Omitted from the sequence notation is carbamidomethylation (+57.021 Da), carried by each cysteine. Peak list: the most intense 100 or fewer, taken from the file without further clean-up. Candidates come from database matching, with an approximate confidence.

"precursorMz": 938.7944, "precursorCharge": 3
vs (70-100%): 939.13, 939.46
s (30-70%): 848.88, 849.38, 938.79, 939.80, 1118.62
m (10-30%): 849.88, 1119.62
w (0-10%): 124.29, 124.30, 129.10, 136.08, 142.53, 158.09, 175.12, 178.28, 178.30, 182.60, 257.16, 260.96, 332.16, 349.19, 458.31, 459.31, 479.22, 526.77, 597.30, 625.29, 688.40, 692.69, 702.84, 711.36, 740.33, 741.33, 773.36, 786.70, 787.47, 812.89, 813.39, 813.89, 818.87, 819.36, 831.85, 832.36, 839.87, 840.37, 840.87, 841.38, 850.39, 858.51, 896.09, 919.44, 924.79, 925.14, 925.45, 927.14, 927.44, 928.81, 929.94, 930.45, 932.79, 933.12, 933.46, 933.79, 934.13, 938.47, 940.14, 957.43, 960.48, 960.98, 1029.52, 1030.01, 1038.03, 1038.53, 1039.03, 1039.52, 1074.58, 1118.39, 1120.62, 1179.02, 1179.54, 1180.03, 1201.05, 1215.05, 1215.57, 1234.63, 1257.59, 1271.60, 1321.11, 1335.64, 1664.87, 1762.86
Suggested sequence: KGYFEDRRPSANCDPYAVTEAIVR 0.90
Calculated monoisotopic mass: 2813.3555 Da | Error: +2.1 ppm | Intensity explained: 88% | Cleavages seen: 12 of 23 | Measured neutral mass: 2813.361 Da | Residues whose order the peaks leave open: G2-Y3, F4-E5, P9-N12, C13-D14, P15-Y16, T19-E20, A21-V23
Matched peaks:
136.08	imm. Y
158.09	y1-NH3
175.12	y1
257.16	y2-NH3
332.16	b3-NH3
349.19	b3
458.31	y4
459.31	y4 isotope
526.77	b8++
625.29	b5
688.40	y6
702.84	b12-NH3++
711.36	b12++
740.33	b6
741.33	b6 isotope
787.47	y7
839.87	b14-H2O++
840.37	b14-NH3++
840.87	b14-NH3++ isotope
841.38	b14-NH3++ 2nd isotope
848.88	b14++
849.38	b14++ isotope
849.88	b14++ 2nd isotope
850.39	b14++ 3rd isotope
858.51	y8
896.09	y23+++
932.79	p-H2O+++
933.12	p-NH3+++
933.46	p-NH3+++ isotope
933.79	p-NH3+++ 2nd isotope
934.13	p-NH3+++ 3rd isotope
938.79	p+++
939.13	p+++ isotope
939.46	p+++ 2nd isotope
939.80	p+++ 3rd isotope
1029.52	y18-NH3++
1038.03	y18++
1038.53	y18++ isotope
1039.03	y18++ 2nd isotope
1039.52	y18++ 3rd isotope
1118.62	y10
1119.62	y10 isotope
1120.62	y10 2nd isotope
1762.86	y16

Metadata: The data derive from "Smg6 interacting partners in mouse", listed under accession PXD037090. Derived from Mus musculus. Recorded for this sample: material: chromatoid body from testis; genotype: Smg6 germ-cell conditional knockout (Ngn3-Cre); extract: DDX4 immunoprecipitation (chromatoid body isolation). Enzyme: trypsin. Note that the data were acquired on LTQ Orbitrap Elite with HCD fragmentation.